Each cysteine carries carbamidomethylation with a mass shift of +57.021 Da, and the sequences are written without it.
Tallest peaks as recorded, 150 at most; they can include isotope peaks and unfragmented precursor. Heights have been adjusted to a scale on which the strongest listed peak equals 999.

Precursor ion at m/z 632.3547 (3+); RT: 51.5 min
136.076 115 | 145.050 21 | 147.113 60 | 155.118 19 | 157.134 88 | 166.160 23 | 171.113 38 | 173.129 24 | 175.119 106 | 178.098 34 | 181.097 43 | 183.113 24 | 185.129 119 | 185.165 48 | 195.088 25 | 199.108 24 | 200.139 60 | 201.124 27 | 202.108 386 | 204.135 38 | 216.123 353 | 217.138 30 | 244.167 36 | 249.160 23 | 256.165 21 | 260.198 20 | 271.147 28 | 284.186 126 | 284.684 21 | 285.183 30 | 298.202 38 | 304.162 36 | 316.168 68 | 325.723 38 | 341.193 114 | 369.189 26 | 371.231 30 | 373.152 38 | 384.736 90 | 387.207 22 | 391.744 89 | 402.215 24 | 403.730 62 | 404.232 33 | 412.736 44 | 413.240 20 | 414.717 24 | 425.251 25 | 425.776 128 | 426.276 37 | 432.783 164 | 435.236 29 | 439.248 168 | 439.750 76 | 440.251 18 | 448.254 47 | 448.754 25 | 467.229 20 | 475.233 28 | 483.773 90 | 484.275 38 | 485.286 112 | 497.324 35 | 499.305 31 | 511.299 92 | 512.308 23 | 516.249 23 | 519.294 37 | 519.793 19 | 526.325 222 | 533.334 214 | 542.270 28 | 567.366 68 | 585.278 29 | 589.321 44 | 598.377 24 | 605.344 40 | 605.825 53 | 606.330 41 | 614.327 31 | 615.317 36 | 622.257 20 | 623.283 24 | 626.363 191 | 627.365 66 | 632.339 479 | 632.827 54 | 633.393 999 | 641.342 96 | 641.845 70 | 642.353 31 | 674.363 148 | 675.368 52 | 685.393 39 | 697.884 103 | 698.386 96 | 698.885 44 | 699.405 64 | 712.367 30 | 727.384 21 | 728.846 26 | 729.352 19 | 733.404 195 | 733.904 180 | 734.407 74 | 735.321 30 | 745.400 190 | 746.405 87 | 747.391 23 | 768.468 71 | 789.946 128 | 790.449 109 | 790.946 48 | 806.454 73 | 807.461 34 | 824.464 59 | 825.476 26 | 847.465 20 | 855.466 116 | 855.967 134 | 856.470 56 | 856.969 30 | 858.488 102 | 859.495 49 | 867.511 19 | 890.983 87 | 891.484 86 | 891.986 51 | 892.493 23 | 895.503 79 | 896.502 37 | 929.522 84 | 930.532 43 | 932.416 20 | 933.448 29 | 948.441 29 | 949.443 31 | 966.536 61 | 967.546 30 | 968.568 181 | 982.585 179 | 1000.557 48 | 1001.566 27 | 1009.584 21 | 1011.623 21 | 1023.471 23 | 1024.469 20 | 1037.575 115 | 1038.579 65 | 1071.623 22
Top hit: RIINEPTAAALAYGLHGK
P(correct): 99%
Modifications: none
Molecular formula: C85H139N25O24
Calculated mass: 1894.0425 Da
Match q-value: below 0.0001
Source protein: Molecular chaperones HSP70/HSC70, HSP70 superfamily (HSP, D7FNT3)
Position in protein: 185-202
Species: Ectocarpus siliculosus
Order taken from the database: R1-N4, P6-T7, G14-L15
Identified fragments: 136.076 [Imm-Y] | 147.113 [y1] | 204.135 [y2] | 256.165 [internal-AAL] | 341.193 [y3] | 403.730 [b7-H2O++] | 404.232 [b7-H2O++ M+1] | 412.736 [b7++] | 413.240 [b7++ M+1] | 439.248 [b8-H2O++] | 439.750 [b8-H2O++ M+1] | 440.251 [b8-H2O++ M+2] | 448.254 [b8++] | 448.754 [b8++ M+1] | 483.773 [b9++] | 484.275 [b9++ M+1] | 497.324 [b4] | 511.299 [y5] | 519.294 [b10++] | 519.793 [b10++ M+1] | 626.363 [b5] | 627.365 [b5 M+1] | 674.363 [y6] | 675.368 [y6 M+1] | 745.400 [y7] | 746.405 [y7 M+1] | 806.454 [b7-H2O] | 807.461 [b7-H2O M+1] | 824.464 [b7] | 858.488 [y8] | 859.495 [y8 M+1] | 867.511 [a8] | 895.503 [b8] | 896.502 [b8 M+1] | 929.522 [y9] | 930.532 [y9 M+1] | 966.536 [b9] | 967.546 [b9 M+1] | 1000.557 [y10] | 1001.566 [y10 M+1] | 1009.584 [a10] | 1037.575 [b10] | 1038.579 [b10 M+1]

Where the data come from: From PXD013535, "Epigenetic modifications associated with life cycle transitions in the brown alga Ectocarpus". Sample from Ectocarpus siliculosus. Recorded for this sample: strain: Ec32; material: histones from isolated nuclei; extract: acid-extracted histones, SDS-PAGE gel band, protease digest. The digest was prepared with trypsin. Instrument used: Q Exactive HF-X. Fragmentation used: HCD.